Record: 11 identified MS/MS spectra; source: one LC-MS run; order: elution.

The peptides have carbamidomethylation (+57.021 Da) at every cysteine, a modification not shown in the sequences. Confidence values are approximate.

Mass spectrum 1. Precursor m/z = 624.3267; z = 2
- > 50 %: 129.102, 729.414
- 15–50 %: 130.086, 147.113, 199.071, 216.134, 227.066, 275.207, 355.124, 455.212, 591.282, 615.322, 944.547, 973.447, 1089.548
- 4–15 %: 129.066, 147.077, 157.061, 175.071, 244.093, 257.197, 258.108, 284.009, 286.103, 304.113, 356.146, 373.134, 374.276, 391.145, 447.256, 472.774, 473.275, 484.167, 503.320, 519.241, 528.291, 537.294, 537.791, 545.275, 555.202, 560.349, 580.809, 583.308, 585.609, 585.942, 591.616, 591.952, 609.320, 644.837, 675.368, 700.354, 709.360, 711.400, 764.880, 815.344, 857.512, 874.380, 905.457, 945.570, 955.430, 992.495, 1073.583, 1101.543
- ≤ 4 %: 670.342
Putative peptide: SSESKPEEVKK (99%)
What each peak is: 129.102 -> y1-H2O, 130.086 -> y1-NH3, 147.077 -> a2, 147.113 -> y1, 157.061 -> b2-H2O, 175.071 -> b2, 216.134 -> internal SK, 257.197 -> y2-H2O, 275.207 -> y2, 286.103 -> b3-H2O, 304.113 -> b3, 356.146 -> internal PEE, 373.134 -> b4-H2O, 374.276 -> y3, 391.145 -> b4, 455.212 -> internal PEEV, 472.774 -> y8^2, 473.275 -> y8^2 isotope, 503.320 -> y4, 519.241 -> b5, 528.291 -> y9-H2O^2, 537.294 -> y9^2, 537.791 -> y9^2 isotope, 580.809 -> y10^2, 583.308 -> internal PEEVK, 615.322 -> precursor-H2O^2, 711.400 -> y6-H2O, 729.414 -> y6, 857.512 -> y7, 874.380 -> b8, 944.547 -> y8, 955.430 -> b9-H2O, 973.447 -> b9, 1073.583 -> y9, 1101.543 -> b10

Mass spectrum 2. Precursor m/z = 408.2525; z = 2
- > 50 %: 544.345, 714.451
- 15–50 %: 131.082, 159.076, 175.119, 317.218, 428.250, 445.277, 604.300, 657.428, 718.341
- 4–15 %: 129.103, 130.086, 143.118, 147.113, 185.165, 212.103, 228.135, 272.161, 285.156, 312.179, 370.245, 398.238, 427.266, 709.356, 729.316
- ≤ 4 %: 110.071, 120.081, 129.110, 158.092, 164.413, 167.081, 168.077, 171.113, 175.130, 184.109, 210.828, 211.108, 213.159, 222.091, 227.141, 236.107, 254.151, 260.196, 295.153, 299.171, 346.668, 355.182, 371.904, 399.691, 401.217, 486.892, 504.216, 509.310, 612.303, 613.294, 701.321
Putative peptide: TGIVQGLK (99%)
What each peak is: 129.103 -> y1-H2O, 130.086 -> y1-NH3, 131.082 -> a2, 143.118 -> internal GI-CO, 147.113 -> y1, 159.076 -> b2, 171.113 -> internal GI, 185.165 -> internal IV-CO, 213.159 -> internal IV, 228.135 -> internal VQ, 254.151 -> b3-H2O, 260.196 -> y2, 272.161 -> b3, 285.156 -> internal VQG, 299.171 -> internal QGL, 317.218 -> y3, 398.238 -> internal GIVQ, 427.266 -> y4-H2O, 428.250 -> y4-NH3, 445.277 -> y4, 544.345 -> y5, 657.428 -> y6, 714.451 -> y7

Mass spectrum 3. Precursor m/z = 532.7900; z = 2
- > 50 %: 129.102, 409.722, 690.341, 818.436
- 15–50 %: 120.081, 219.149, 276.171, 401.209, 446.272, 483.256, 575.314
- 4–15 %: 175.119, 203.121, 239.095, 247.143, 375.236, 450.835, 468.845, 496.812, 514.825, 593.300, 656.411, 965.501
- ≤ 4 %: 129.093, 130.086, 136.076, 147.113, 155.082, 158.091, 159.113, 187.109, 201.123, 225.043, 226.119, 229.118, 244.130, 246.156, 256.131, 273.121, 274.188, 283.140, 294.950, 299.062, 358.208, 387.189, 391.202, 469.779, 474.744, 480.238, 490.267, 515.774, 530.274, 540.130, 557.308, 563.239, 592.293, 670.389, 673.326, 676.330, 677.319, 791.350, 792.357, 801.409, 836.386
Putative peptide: VFKDEATVR (99%)
What each peak is: 120.081 -> immonium F, 158.091 -> y1-NH3, 175.119 -> y1, 201.123 -> internal TV, 219.149 -> a2, 244.130 -> internal KD, 247.143 -> b2, 274.188 -> y2, 276.171 -> internal FK, 358.208 -> b3-NH3, 375.236 -> b3, 401.209 -> y7-NH3^2, 409.722 -> y7^2, 446.272 -> y4, 474.744 -> y8-NH3^2, 483.256 -> y8^2, 490.267 -> b4, 557.308 -> y5-H2O, 575.314 -> y5, 673.326 -> b6-NH3, 690.341 -> b6, 801.409 -> y7-NH3, 818.436 -> y7, 965.501 -> y8

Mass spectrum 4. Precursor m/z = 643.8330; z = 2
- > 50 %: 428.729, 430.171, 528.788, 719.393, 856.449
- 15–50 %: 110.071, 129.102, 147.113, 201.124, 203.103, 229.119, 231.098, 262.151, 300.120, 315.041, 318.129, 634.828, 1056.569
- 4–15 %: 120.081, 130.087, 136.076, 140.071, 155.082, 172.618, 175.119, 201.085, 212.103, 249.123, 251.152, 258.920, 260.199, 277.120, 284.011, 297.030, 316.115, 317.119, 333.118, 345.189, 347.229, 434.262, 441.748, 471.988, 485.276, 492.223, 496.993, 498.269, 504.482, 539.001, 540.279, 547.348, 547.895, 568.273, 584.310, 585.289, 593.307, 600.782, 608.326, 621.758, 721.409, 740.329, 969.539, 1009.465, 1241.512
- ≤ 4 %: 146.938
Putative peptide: TESLHGDISSLK (99%)
What each peak is: 110.071 -> immonium H, 129.102 -> y1-H2O, 130.087 -> y1-NH3, 147.113 -> y1, 201.124 -> internal SL, 203.103 -> a2, 229.119 -> internal DI, 231.098 -> b2, 251.152 -> internal LH, 260.199 -> y2, 300.120 -> b3-H2O, 318.129 -> b3, 347.229 -> y3, 428.729 -> y8^2, 434.262 -> y4, 485.276 -> y9^2, 528.788 -> y10^2, 540.279 -> a5, 547.348 -> y5, 568.273 -> b5, 584.310 -> y11-H2O^2, 593.307 -> y11^2, 634.828 -> precursor-H2O^2, 719.393 -> y7, 740.329 -> b7, 856.449 -> y8, 969.539 -> y9, 1009.465 -> b10-H2O, 1056.569 -> y10

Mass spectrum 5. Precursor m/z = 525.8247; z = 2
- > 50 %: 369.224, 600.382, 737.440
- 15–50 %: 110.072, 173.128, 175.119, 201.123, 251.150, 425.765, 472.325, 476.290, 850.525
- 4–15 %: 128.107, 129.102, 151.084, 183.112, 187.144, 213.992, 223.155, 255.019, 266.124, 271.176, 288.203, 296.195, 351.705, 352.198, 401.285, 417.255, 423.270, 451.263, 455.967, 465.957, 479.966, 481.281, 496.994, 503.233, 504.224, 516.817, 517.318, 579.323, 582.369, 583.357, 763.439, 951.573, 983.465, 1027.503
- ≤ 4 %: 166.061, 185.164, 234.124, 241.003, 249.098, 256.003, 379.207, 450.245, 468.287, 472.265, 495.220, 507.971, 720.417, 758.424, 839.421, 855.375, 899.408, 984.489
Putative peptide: VTLHQALLR (99%)
What each peak is: 110.072 -> immonium H, 173.128 -> a2, 175.119 -> y1, 183.112 -> b2-H2O, 201.123 -> b2, 223.155 -> internal LH-CO, 251.150 -> internal LH, 266.124 -> internal HQ, 271.176 -> y2-NH3, 288.203 -> y2, 296.195 -> b3-H2O, 352.198 -> internal TLH, 369.224 -> y6^2, 379.207 -> internal LHQ, 401.285 -> y3, 417.255 -> y7-NH3^2, 423.270 -> a4, 425.765 -> y7^2, 450.245 -> internal LHQA, 451.263 -> b4, 472.325 -> y4, 476.290 -> y8^2, 516.817 -> precursor-H2O^2, 579.323 -> b5, 583.357 -> y5-NH3, 600.382 -> y5, 720.417 -> y6-NH3, 737.440 -> y6, 763.439 -> b7, 850.525 -> y7, 951.573 -> y8

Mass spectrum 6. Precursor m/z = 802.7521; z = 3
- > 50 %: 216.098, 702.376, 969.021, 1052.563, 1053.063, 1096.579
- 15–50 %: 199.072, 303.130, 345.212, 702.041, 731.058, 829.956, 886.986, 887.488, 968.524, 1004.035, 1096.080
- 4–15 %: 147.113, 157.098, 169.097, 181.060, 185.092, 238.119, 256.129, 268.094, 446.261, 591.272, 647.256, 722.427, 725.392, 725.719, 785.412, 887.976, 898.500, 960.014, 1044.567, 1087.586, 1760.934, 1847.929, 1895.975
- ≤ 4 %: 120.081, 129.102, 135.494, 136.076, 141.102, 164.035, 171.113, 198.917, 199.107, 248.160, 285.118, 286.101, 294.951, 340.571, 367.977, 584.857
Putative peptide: SQSPAYNSQYLLRPAANVTPTK (99%)
What each peak is: 129.102 -> y1-H2O, 136.076 -> immonium Y, 141.102 -> internal PA-CO, 147.113 -> y1, 157.098 -> internal SP-CO, 169.097 -> internal PA, 171.113 -> internal TP-CO, 185.092 -> internal SP, 199.072 -> b2-NH3, 199.107 -> internal TP, 216.098 -> b2, 238.119 -> internal SPA-H2O, 248.160 -> y2, 256.129 -> internal SPA, 285.118 -> b3-H2O, 286.101 -> b3-NH3, 303.130 -> b3, 345.212 -> y3, 446.261 -> y4, 702.041 -> y19^3, 702.376 -> y19^3 isotope, 722.427 -> y13^2, 731.058 -> y20^3, 886.986 -> y16^2, 887.488 -> y16^2 isotope, 898.500 -> y9, 968.524 -> y17^2, 969.021 -> y17^2 isotope, 1004.035 -> y18^2, 1052.563 -> y19^2, 1053.063 -> y19^2 isotope, 1096.080 -> y20^2, 1096.579 -> y20^2 isotope

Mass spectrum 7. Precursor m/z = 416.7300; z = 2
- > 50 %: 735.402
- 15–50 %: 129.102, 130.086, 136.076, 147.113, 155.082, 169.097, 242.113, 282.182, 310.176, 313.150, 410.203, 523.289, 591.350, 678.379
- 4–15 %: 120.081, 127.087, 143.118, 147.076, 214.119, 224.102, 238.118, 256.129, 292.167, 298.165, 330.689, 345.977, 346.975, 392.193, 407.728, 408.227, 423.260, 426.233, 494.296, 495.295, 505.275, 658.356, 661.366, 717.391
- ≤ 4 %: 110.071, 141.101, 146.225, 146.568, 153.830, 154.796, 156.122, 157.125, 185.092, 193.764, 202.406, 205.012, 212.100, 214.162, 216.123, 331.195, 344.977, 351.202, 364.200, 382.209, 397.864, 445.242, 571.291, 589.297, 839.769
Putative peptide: PGSPAIYK (99%)
What each peak is: 127.087 -> a2, 129.102 -> y1-H2O, 130.086 -> y1-NH3, 136.076 -> immonium Y, 141.101 -> internal PA-CO, 147.113 -> y1, 155.082 -> b2, 169.097 -> internal PA, 185.092 -> internal SP, 214.119 -> a3, 224.102 -> b3-H2O, 238.118 -> internal SPA-H2O, 242.113 -> b3, 256.129 -> internal SPA, 282.182 -> internal PAI, 292.167 -> y2-H2O, 310.176 -> y2, 313.150 -> internal GSPA, 330.689 -> y6-H2O^2, 382.209 -> a5, 392.193 -> b5-H2O, 407.728 -> precursor-H2O^2, 408.227 -> precursor-H2O^2 isotope, 410.203 -> b5, 423.260 -> y3, 445.242 -> internal PAIY, 494.296 -> y4, 495.295 -> a6, 505.275 -> b6-H2O, 523.289 -> b6, 591.350 -> y5, 678.379 -> y6, 717.391 -> y7-H2O, 735.402 -> y7

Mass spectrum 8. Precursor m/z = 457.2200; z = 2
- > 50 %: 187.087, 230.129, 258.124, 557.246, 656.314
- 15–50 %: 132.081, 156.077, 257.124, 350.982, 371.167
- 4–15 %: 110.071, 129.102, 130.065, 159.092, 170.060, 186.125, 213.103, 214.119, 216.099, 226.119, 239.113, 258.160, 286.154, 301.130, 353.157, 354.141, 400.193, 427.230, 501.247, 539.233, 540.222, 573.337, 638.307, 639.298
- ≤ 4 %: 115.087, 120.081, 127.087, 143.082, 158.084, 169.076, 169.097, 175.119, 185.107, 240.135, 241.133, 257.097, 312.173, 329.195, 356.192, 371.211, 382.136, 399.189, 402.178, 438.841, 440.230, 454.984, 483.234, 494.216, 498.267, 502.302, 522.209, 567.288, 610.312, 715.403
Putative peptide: AWVWNTH (99%)
What each peak is: 110.071 -> immonium H, 156.077 -> y1, 159.092 -> immonium W, 216.099 -> internal NT, 230.129 -> a2, 239.113 -> y2-H2O, 257.124 -> y2, 258.124 -> b2, 258.160 -> internal WV-CO, 286.154 -> internal WV, 301.130 -> internal WN, 329.195 -> a3, 353.157 -> y3-H2O, 354.141 -> y3-NH3, 371.167 -> y3, 402.178 -> internal WNT, 501.247 -> internal VWNT, 539.233 -> y4-H2O, 540.222 -> y4-NH3, 557.246 -> y4, 638.307 -> y5-H2O, 639.298 -> b5-H2O, 656.314 -> y5

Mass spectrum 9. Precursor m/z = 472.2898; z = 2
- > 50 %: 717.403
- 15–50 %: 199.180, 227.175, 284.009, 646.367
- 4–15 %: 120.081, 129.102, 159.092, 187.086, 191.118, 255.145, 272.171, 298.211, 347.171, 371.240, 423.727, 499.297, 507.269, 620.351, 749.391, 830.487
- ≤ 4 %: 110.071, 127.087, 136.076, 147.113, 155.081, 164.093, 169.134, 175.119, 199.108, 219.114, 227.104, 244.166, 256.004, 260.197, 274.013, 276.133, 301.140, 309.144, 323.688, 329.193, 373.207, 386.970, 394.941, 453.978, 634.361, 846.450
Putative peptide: LIAFQVPR (99%)
What each peak is: 120.081 -> immonium F, 175.119 -> y1, 191.118 -> internal AF-CO, 199.180 -> a2, 219.114 -> internal AF, 227.175 -> b2, 255.145 -> y2-NH3, 272.171 -> y2, 276.133 -> internal FQ, 298.211 -> b3, 323.688 -> y5^2, 347.171 -> internal AFQ, 371.240 -> y3, 499.297 -> y4, 646.367 -> y5, 717.403 -> y6, 830.487 -> y7

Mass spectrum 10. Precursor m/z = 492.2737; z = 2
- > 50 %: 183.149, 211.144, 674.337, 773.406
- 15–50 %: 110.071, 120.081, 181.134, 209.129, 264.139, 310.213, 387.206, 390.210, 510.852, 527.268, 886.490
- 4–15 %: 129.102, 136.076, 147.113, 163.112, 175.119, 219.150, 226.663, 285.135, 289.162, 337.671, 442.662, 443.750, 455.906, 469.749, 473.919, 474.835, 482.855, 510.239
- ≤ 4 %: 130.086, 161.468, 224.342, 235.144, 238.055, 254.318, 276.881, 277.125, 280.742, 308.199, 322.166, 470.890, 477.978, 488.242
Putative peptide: PLVFHTNR (99%)
What each peak is: 110.071 -> immonium H, 120.081 -> immonium F, 175.119 -> y1, 183.149 -> a2, 211.144 -> b2, 264.139 -> y4^2, 285.135 -> internal FH, 289.162 -> y2, 310.213 -> b3, 337.671 -> y5^2, 387.206 -> y6^2, 390.210 -> y3, 443.750 -> y7^2, 510.239 -> y4-NH3, 527.268 -> y4, 674.337 -> y5, 773.406 -> y6, 886.490 -> y7

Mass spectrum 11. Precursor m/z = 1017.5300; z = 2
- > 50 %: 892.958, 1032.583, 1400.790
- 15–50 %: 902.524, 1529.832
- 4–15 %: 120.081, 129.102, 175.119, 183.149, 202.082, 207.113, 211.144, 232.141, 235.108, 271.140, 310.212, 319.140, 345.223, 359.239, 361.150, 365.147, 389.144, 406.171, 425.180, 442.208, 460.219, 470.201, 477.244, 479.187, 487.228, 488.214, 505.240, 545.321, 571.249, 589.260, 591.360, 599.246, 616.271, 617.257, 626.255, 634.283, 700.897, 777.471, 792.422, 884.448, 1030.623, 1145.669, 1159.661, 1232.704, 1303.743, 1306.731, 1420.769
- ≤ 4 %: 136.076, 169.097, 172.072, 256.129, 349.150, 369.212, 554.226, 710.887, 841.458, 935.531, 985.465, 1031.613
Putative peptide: SFGNVEPASLPSASVFVLGR (90%)
What each peak is: 120.081 -> immonium F, 169.097 -> internal PA, 172.072 -> internal GN, 175.119 -> y1, 183.149 -> internal LP-CO, 207.113 -> a2, 211.144 -> internal LP, 232.141 -> y2, 235.108 -> b2, 256.129 -> internal PAS, 271.140 -> internal GNV, 319.140 -> internal FGN, 345.223 -> y3, 369.212 -> internal PASL, 389.144 -> b4-NH3, 406.171 -> b4, 477.244 -> a5, 487.228 -> b5-H2O, 488.214 -> b5-NH3, 505.240 -> b5, 591.360 -> y5, 616.271 -> b6-H2O, 617.257 -> b6-NH3, 634.283 -> b6, 700.897 -> y14^2, 935.531 -> y9, 985.465 -> b10-NH3, 1032.583 -> y10, 1145.669 -> y11, 1232.704 -> y12, 1303.743 -> y13, 1400.790 -> y14, 1529.832 -> y15

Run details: Species of origin: Homo sapiens. Fragmentation type: HCD.